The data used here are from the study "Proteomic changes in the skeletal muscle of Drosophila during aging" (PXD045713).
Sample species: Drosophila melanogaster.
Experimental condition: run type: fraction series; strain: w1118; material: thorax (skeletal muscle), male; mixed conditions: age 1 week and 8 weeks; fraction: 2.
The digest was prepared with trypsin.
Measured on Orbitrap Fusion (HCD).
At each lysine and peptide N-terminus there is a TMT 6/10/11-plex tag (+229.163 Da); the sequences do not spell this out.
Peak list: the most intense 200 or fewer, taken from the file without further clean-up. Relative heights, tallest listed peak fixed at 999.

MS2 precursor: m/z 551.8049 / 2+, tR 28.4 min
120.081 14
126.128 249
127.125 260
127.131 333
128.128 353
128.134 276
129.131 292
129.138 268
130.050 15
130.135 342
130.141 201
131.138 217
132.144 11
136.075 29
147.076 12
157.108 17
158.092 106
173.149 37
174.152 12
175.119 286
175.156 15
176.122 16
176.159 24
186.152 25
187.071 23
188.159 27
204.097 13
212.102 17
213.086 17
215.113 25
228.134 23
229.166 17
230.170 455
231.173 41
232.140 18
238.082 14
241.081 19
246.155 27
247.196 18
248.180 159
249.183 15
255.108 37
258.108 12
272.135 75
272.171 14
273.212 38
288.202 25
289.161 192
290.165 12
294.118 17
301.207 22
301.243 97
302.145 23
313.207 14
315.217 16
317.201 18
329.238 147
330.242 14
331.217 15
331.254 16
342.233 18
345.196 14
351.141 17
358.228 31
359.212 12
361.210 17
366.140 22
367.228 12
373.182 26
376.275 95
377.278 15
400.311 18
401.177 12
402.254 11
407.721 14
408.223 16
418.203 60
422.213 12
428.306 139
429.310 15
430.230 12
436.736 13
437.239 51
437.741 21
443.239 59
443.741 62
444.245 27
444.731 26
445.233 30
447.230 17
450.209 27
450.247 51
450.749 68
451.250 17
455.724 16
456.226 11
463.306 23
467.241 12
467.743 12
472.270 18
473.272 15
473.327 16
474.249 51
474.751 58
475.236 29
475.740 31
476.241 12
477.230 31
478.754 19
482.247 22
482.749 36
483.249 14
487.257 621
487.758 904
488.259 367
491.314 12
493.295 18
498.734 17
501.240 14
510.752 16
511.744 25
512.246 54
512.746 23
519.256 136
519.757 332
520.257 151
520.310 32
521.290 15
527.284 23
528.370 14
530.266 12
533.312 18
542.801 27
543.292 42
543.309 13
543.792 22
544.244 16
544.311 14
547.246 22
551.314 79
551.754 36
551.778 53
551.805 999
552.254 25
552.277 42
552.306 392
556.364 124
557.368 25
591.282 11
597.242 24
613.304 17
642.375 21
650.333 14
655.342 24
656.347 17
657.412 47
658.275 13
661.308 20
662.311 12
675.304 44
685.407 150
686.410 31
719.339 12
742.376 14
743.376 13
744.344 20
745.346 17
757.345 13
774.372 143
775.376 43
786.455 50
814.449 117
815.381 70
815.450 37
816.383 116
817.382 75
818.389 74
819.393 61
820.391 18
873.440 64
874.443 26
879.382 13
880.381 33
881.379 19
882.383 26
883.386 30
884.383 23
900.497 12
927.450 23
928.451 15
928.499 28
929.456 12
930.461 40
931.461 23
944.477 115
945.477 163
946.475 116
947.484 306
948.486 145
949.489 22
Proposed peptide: VVQEENR (firm)
Mods: only the fixed ones; Formula: C43[13C]4H80N13[15N]O16; Mass error: -2.6 ppm; Cleavages seen: 6 of 6; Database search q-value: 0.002; Order not fixed by the main ion series: none
Ion assignments:
126.128  reporter
127.125  reporter
127.131  reporter
128.128  reporter
128.134  reporter
129.131  reporter
129.138  reporter
130.135  reporter
130.141  reporter
131.138  reporter
157.108  y1-H2O
158.092  y1-NH3
175.119  y1
176.122  y1 iso1
230.170  tag ion
231.173  tag ion iso1
272.135  y2-NH3
289.161  y2
290.165  y2 iso1
301.243  a1
329.238  b1
330.242  b1 iso1
400.311  a2
401.177  y3-NH3
418.203  y3
428.306  b2
429.310  b2 iso1
528.370  a3
542.801  precursor-H2O 2+
543.292  precursor-NH3 2+
543.792  precursor-NH3 2+ iso1
547.246  y4
551.805  precursor 2+
552.306  precursor 2+ iso1
556.364  b3
557.368  b3 iso1
657.412  a4
658.275  y5-NH3
675.304  y5
685.407  b4
686.410  b4 iso1
757.345  y6-NH3
774.372  y6
775.376  y6 iso1
786.455  a5
814.449  b5
815.450  b5 iso1
900.497  a6
928.499  b6